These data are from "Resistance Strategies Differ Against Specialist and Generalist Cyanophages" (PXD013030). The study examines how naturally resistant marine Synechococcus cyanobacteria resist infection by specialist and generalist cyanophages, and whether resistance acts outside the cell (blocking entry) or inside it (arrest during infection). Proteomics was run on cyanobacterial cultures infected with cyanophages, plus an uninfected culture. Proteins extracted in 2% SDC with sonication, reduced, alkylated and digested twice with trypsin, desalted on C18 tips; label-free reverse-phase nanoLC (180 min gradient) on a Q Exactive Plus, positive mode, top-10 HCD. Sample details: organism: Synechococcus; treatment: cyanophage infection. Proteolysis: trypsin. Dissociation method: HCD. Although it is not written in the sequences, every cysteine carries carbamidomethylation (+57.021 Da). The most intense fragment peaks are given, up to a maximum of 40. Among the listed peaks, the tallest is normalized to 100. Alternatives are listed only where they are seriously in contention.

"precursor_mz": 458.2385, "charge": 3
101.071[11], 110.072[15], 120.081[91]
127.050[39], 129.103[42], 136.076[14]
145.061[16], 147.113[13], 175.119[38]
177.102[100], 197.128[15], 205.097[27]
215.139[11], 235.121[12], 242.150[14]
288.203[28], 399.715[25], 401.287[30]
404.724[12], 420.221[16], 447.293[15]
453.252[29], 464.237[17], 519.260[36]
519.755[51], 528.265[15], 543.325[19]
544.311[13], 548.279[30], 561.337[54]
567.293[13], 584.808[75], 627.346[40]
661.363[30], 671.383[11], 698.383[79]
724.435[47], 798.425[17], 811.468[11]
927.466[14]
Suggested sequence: GFLQEHLQASSR (confidence 99%)
PTMs: none; Formula: C59H93N19O19; Theoretical neutral mass: 1371.6895 Da; Precursor mass error: +3.0 ppm; Explained intensity: 53%; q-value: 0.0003; Measured neutral mass: 1371.694 Da; Order not fixed by the main ion series: G1-F2, A9-S11
Fragment annotation:
101.071[11] "immonium Q", 110.072[15] "immonium H", 120.081[91] "immonium F"
127.050[39] "n/a", 129.103[42] "n/a", 136.076[14] "n/a"
145.061[16] "n/a", 147.113[13] "n/a", 175.119[38] "y1"
177.102[100] "a2", 197.128[15] "n/a", 205.097[27] "b2"
215.139[11] "n/a", 235.121[12] "n/a", 242.150[14] "internal LQ"
288.203[28] "n/a", 399.715[25] "y7++", 401.287[30] "n/a"
404.724[12] "n/a", 420.221[16] "y4", 447.293[15] "n/a"
453.252[29] "n/a", 464.237[17] "y8++", 519.260[36] "y9-H2O++"
519.755[51] "y9-NH3++", 528.265[15] "y9++", 543.325[19] "n/a"
544.311[13] "n/a", 548.279[30] "y5", 561.337[54] "n/a"
567.293[13] "n/a", 584.808[75] "y10++", 627.346[40] "n/a"
661.363[30] "y6", 671.383[11] "n/a", 698.383[79] "n/a"
724.435[47] "n/a", 798.425[17] "y7", 811.468[11] "n/a"
927.466[14] "y8"